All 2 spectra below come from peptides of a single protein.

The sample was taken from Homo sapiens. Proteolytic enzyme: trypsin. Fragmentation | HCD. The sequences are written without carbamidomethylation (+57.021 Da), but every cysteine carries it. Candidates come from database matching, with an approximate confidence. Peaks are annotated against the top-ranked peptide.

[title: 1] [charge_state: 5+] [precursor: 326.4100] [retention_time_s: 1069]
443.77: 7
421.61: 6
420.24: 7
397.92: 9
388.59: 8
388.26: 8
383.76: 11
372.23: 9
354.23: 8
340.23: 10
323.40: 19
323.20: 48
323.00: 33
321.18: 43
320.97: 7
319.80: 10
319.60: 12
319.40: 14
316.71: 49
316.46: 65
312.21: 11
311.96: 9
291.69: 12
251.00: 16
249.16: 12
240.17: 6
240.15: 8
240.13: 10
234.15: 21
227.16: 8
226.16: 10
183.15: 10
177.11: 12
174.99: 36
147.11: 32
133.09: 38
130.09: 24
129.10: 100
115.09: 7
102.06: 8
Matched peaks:
y1 +K	147.11
y2 +S	234.15
y3 +S	321.18
y4 +V	420.24
y7++ +KKV	388.26
y10+++ +PIE	372.23
b2++ +KK	129.10
y1-NH3	130.09
y8-H2O++	443.77
b2-NH3	240.17
b4-NH3++	249.16
b6-NH3++	354.23
precursor-NH3^5	323.00
E immonium	102.06
precursor-NH3^5 isotope	323.20
precursor-NH3^5 2nd isotope	323.40
Leading candidate: KKKEPIEKKVVSSK 90%

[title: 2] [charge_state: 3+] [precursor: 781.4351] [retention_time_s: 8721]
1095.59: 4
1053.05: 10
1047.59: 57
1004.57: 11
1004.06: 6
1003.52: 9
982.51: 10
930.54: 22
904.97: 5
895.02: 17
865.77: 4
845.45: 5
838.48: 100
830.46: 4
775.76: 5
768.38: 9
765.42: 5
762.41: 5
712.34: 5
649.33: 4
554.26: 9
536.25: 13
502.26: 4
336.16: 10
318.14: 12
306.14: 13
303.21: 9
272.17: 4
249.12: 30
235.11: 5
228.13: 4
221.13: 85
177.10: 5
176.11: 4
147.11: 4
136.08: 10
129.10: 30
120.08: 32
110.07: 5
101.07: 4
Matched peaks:
y1 +K	147.11
y2 +R	303.21
y7	845.45
y8 +H	982.51
y9 +L	1095.59
y14++	838.48
y15++ +I	895.02
y16++ +A	930.54
y17++ +F	1004.06
y18++ +S	1047.59
b2 +TF	249.12
b3 +S	336.16
b5 +FA	554.26
y1-H2O	129.10
b3-H2O	318.14
b5-H2O	536.25
b6-H2O	649.33
a2	221.13
precursor-NH3+++	775.76
int(FS)	235.11
int(SFA)	306.14
Q immonium	101.07
H immonium	110.07
F immonium	120.08
y17++ isotope	1004.57
Leading candidate: TFSFAIPLIEKLHGELQDRK 99%

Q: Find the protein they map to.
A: Nucleolar RNA helicase 2 (DDX21, Q9NR30).

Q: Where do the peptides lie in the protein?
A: KKKEPIEKKVVSSK (97-110), TFSFAIPLIEKLHGELQDRK (237-256).

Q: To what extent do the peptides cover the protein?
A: Of 783 residues, they cover 34 (4%).